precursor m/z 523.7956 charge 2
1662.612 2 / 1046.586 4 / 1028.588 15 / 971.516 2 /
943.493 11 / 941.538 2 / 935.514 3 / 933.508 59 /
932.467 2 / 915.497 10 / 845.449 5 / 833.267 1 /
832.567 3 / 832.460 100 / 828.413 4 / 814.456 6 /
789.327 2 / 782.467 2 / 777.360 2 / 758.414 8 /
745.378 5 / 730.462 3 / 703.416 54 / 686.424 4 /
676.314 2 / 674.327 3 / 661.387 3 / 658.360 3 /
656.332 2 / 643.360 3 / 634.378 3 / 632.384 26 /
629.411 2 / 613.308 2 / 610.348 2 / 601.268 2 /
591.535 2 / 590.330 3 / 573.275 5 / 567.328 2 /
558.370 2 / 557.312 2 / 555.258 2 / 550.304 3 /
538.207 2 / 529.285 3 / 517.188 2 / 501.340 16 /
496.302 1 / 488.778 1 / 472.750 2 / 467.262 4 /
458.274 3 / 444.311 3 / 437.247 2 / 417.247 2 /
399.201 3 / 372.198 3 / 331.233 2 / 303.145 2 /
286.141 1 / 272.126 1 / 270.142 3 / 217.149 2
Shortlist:
1. LTEAMGLAIK (99%)
Modifications: none; Molecular formula: C46H83N11O14S; Monoisotopic mass: 1045.5842 Da; Error: -7.2 ppm; Bonds covered: 7 of 9; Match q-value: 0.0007; Precursor neutral mass: 1045.577 Da
Fragment ions:
- y3, 331.233
- y4, 444.311
- y5, 501.340
- y6, 632.384
- y7, 703.416
- y8, 832.460
- y9, 933.508
- y9^2, 467.262
- y8-H2O, 814.456
- y9-H2O, 915.497
- prec, 1046.586

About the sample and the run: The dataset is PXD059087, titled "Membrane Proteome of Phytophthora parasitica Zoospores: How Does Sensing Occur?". Origin (species): Phytophthora nicotianae. Cleavage enzyme: trypsin. The instrument in this experiment was timsTOF Pro.